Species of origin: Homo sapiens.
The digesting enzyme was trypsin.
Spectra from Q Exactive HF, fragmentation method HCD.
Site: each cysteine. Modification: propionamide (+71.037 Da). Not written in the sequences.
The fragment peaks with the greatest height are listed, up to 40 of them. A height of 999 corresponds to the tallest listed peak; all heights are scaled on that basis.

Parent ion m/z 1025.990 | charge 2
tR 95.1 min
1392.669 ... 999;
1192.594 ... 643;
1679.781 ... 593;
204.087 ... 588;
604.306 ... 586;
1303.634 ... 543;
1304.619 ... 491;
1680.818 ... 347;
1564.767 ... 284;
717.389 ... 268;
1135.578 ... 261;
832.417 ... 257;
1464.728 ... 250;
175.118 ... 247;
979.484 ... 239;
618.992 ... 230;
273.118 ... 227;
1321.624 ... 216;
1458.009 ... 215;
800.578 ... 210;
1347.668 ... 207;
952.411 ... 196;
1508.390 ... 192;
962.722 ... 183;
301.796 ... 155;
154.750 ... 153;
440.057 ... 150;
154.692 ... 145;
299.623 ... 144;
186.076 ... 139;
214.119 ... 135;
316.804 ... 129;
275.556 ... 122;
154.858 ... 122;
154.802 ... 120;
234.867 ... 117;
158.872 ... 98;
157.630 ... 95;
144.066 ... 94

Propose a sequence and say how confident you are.
GTGGVDTAAT[Formyl]GGVFDISNLDR
How sure: fairly high
Could also be: none in contention

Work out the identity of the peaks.
175.118 = y1; 604.306 = y5; 717.389 = y6; 832.417 = y7; 979.484 = y8; 1135.578 = y10; 1192.594 = y11; 1321.624 = y12; 1392.669 = y13; 1564.767 = y15; 1679.781 = y16; 273.118 = b4; 1303.634 = y12-H2O; 1304.619 = y12-NH3; 214.119 = int GGV

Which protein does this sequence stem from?
Creatine kinase U-type, mitochondrial (CKMT1A, P12532), residues 354 to 374.

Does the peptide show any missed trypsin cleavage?
No, none.

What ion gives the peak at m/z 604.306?
The m/z 604.306 peak is y5, meaning the last 5 residues (SNLDR), charge 1+.

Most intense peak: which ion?
m/z 1392.669: y13, the last 13 residues (ATGGVFDISNLDR), charge 1+.